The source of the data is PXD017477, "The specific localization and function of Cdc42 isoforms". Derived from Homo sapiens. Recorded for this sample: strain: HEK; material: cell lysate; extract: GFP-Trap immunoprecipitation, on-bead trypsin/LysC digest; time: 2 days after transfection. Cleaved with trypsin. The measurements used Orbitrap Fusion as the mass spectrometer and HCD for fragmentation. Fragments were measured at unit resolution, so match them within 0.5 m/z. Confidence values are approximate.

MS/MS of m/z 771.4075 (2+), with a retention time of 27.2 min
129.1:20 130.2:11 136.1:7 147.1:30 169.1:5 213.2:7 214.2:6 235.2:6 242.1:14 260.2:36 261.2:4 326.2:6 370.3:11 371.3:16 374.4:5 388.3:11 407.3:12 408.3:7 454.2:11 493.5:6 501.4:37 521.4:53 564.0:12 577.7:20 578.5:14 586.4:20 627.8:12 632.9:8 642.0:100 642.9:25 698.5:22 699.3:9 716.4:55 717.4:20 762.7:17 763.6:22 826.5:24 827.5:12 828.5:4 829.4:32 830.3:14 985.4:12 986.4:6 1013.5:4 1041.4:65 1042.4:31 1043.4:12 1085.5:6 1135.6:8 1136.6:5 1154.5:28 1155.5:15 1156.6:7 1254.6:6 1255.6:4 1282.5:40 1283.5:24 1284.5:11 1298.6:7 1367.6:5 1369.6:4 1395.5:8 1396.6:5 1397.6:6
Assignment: SYRHGDLPDIQIK (prob. 0.99)
Modifications: none
Theoretical neutral mass: 1540.7998 Da
Mass error: +0.4 ppm
Explained intensity: 74%
Protein's organism: Homo sapiens
Measured neutral mass: 1540.800 Da
Fragment matches:
129.1 20 y1-H2O
130.2 11 ?
136.1 7 immonium Y
147.1 30 y1
169.1 5 ?
213.2 7 ?
214.2 6 ?
235.2 6 ?
242.1 14 y2-H2O
260.2 36 y2
261.2 4 ?
326.2 6 ?
370.3 11 y3-H2O
371.3 16 y3-NH3
374.4 5 ?
388.3 11 y3
407.3 12 b3
408.3 7 ?
454.2 11 ?
493.5 6 ?
501.4 37 y4
521.4 53 b9²⁺
564.0 12 ?
577.7 20 b10²⁺
578.5 14 ?
586.4 20 ?
627.8 12 ?
632.9 8 ?
642.0 100 b11²⁺
642.9 25 ?
698.5 22 b12²⁺
699.3 9 ?
716.4 55 b6
717.4 20 b6+i
762.7 17 p-H2O²⁺
763.6 22 ?
826.5 24 y7
827.5 12 y7+i
828.5 4 ?
829.4 32 b7
830.3 14 b7+i
985.4 12 ?
986.4 6 ?
1013.5 4 a9
1041.4 65 b9
1042.4 31 b9+i
1043.4 12 ?
1085.5 6 ?
1135.6 8 y10
1136.6 5 ?
1154.5 28 b10
1155.5 15 b10+i
1156.6 7 ?
1254.6 6 a11
1255.6 4 ?
1282.5 40 b11
1283.5 24 b11+i
1284.5 11 ?
1298.6 7 ?
1367.6 5 a12
1369.6 4 ?
1395.5 8 b12
1396.6 5 b12+i
1397.6 6 ?